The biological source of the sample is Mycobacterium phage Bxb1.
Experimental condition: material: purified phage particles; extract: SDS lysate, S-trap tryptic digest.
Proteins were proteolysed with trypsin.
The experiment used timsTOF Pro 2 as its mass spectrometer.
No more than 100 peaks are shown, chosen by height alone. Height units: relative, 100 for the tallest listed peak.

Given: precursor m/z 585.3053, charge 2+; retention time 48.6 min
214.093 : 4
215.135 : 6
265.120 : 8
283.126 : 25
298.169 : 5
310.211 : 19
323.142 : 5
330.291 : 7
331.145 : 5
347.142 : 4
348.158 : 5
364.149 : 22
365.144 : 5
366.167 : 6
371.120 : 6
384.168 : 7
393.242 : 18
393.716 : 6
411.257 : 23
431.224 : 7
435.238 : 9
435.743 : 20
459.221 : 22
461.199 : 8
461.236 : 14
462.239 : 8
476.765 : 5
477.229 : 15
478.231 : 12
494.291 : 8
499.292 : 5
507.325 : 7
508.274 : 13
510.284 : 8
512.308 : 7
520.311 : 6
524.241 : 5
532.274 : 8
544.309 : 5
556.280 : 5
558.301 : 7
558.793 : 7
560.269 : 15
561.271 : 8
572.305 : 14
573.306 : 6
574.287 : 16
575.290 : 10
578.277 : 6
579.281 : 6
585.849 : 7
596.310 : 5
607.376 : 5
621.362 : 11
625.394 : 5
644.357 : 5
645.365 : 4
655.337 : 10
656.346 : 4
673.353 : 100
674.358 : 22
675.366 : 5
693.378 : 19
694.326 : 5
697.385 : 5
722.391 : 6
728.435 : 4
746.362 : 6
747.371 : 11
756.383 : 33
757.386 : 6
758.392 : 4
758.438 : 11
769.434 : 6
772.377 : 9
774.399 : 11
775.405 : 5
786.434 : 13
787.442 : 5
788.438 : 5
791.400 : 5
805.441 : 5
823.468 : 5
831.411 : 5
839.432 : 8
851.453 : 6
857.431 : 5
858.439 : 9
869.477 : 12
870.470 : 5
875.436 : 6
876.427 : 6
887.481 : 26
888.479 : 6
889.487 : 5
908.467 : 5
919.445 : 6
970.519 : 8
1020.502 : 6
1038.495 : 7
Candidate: LTFDPVLTTY
Conf.: very high
Mods: none | Molecular formula: C56H84N10O17 | Precursor mass error: -4.7 ppm | Share of listed intensity explained: 47% | Bond coverage: 6 of 9 | Protein: Major capsid protein (14, Q9B0A7) | Protein positions: 301-310 | Neutral mass: 1168.596 Da | Termini: one end was not made by the enzyme
Fragment matches:
- y2, 283.126
- y3, 384.168
- y6, 693.378
- b2, 215.135
- b4, 477.229
- b5, 574.287
- b6, 673.353
- b7, 786.434
- b8, 887.481
- y2-H2O, 265.120
- y3-H2O, 366.167
- y9-H2O, 1038.495
- b4-H2O, 459.221
- b5-H2O, 556.280
- b6-H2O, 655.337
- b8-H2O, 869.477
- b9-H2O, 970.519
- a7, 758.438
- internal-PVL, 310.211
- internal-TFD, 364.149
- internal-PVLT, 411.257
- internal-TFDP, 461.199
- internal-PVLTT, 512.308
- b5 isotope, 575.290
- b6-H2O isotope, 656.346
- b6 isotope, 674.358
- b6 2nd isotope, 675.366
- b7 isotope, 787.442
- b7 2nd isotope, 788.438
- b8 isotope, 888.479
- b8 2nd isotope, 889.487